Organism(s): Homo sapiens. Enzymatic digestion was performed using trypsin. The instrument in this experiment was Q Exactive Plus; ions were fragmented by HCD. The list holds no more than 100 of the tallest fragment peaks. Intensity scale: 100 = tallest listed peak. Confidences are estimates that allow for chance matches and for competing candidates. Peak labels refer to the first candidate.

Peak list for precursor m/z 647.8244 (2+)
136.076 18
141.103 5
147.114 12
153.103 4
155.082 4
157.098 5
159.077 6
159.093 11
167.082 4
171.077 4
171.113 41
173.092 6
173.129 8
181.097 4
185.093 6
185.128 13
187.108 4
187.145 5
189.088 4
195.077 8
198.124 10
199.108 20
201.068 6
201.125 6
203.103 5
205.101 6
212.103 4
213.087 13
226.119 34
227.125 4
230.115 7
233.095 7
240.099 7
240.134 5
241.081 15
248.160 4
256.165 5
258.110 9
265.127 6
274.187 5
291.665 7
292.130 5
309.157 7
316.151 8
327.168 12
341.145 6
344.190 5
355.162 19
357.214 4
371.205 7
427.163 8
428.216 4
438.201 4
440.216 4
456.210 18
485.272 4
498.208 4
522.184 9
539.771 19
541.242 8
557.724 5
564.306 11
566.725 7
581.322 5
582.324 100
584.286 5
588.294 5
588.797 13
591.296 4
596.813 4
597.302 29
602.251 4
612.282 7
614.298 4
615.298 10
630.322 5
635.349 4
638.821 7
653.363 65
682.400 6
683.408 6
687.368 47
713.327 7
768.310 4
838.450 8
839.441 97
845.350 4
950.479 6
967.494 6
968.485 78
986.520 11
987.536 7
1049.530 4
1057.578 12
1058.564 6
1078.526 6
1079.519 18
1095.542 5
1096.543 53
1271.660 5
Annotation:
y5	582.324
y7	839.441
y8	968.485
y6	653.363
y9	1096.543
a2	171.113
internal-PQ	226.119
y10^2+	597.302
b2	199.108
internal-PQE	355.162
y9-H2O^2+	539.771
b4	456.210
y9-NH3	1079.519
y1	185.128
b3	327.168
Imm-W	159.093
internal-PQ-CO	198.124
internal-QE	258.110
internal-PQEW	541.242
b6	713.327
y5^2+	291.665
p-H2O^2+	638.821
internal-QE-H2O	240.099
b3-H2O	309.157
internal-QT	230.115
internal-PQEWA	612.282
y8-H2O	950.479
y9-H2O	1078.526
internal-TA	173.092
y10-H2O^2+	588.294
y2	256.165
internal-QT-H2O	212.103
internal-TA-H2O	155.082
b2-H2O	181.097
y6-H2O	635.349
y3	357.214
b4-H2O	438.201
y4	485.272
a4	428.216
Rank 1: TPQEWAPQTAR(+10)
Conf.: 0.99
PTMs: a heavy SILAC label on R11
Theoretical neutral mass: 1293.6341 Da
Share of listed intensity explained: 64%
Bond coverage: 10 of 10
Taxon: Homo sapiens
Order not fixed by the main ion series: none